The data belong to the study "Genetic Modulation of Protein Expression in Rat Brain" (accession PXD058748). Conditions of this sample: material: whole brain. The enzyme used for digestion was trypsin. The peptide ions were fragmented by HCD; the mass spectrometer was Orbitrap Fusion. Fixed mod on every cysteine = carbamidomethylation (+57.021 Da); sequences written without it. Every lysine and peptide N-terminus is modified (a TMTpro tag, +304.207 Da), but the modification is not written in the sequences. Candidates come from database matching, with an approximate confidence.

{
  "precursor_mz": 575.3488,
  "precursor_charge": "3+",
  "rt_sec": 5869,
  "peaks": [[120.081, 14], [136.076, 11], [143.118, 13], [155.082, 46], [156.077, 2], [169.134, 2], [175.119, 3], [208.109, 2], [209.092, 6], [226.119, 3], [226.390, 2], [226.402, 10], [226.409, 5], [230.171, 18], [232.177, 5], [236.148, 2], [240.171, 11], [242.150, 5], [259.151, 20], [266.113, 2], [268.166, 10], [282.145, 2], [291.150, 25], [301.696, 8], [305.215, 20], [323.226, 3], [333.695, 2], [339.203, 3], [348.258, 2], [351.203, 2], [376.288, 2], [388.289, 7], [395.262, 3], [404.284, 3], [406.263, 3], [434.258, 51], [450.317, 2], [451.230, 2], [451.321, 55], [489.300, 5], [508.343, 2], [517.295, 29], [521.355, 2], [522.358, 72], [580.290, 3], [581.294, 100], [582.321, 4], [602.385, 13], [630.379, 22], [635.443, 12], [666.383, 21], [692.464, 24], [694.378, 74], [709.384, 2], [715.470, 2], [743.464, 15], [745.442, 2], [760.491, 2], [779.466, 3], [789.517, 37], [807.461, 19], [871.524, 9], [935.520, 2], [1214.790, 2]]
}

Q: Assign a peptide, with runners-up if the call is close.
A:
1) EM[Oxidation]IIQPGIAK (confidence 0.99)

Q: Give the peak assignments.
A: 155.082 (internal PG); 226.119 (internal QP); 242.150 (internal IQ); 268.166 (internal PGI); 305.215 (intact tag); 339.203 (internal IQP); 395.262 (y5^2); 406.263 (a1); 434.258 (b1); 451.321 (y1); 517.295 (b2-CH4SO); 522.358 (y2); 581.294 (b2); 630.379 (b3-CH4SO); 635.443 (y3); 666.383 (a3); 692.464 (y4); 694.378 (b3); 743.464 (b4-CH4SO); 779.466 (a4); 789.517 (y5); 807.461 (b4); 871.524 (b5-CH4SO); 935.520 (b5)